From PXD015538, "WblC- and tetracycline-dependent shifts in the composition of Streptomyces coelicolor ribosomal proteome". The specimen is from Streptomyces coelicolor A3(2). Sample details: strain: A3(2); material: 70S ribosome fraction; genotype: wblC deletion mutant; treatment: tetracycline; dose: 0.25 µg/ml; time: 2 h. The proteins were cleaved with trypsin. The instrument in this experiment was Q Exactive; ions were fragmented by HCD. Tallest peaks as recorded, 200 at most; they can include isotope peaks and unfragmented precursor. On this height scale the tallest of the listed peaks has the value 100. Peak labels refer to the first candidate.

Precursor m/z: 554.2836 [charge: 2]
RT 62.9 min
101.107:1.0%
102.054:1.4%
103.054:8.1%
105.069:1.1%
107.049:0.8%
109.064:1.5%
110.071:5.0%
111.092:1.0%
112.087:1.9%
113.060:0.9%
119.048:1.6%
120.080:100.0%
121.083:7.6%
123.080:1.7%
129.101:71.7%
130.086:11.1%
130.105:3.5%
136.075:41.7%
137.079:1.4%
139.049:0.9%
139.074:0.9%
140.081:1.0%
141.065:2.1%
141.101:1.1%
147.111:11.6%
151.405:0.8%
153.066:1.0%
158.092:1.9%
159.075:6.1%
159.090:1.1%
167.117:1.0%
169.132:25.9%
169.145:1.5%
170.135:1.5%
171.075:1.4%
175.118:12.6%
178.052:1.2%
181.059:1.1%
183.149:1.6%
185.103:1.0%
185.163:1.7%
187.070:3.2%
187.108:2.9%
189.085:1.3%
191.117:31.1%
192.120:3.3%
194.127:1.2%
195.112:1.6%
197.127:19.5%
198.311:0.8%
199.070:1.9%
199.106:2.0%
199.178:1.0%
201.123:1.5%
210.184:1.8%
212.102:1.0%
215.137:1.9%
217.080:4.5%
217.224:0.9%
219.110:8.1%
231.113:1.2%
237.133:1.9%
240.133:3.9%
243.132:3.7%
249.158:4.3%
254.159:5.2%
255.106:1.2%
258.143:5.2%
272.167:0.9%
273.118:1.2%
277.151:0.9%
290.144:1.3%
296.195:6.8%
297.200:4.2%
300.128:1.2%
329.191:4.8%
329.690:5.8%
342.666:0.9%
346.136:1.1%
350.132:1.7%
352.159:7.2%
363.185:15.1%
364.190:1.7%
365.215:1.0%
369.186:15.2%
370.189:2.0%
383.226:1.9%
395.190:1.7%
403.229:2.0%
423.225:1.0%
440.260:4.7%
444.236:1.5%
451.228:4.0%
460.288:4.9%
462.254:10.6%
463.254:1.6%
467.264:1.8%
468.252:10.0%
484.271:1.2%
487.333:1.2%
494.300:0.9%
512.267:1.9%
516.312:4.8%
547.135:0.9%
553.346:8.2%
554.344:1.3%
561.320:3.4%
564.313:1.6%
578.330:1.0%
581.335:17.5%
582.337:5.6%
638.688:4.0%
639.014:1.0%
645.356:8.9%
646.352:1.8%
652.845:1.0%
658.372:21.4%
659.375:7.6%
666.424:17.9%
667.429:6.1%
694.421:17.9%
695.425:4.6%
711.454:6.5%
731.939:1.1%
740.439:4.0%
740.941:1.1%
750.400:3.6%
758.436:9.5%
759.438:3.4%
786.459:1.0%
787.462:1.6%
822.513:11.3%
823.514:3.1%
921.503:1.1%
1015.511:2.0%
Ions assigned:
- y1+ +R, 175.12
- y2+ +D, 290.14
- y3+ +I, 403.23
- y4+ +L, 516.31
- y5+ +E, 645.36
- y6+ +L, 758.44
- y7+ +Y, 921.50
- b2+ +DA, 187.07
- b3+ +Y, 350.13
- y1-NH3+, 158.09
- y2-NH3+, 273.12
- a2+, 159.08
- immonium E, 102.05
- immonium R-NH3, 112.09
- immonium Y, 136.08
- immonium Y 13C, 137.08
- y6+ 13C, 759.44
Ranking: {"DAYLELIDR": 0.90}
Modified residues: none | Formula: C49H78N12O17 | Calculated monoisotopic mass: 1106.5608 Da | Explained intensity: 14% | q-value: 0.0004 | Protein: proline dehydrogenase (SCO5519, Q9Z560) | Residues: 75-83 | Taxon: Streptomyces coelicolor | Observed mass: 1106.553 Da | Order taken from the database: D1-A2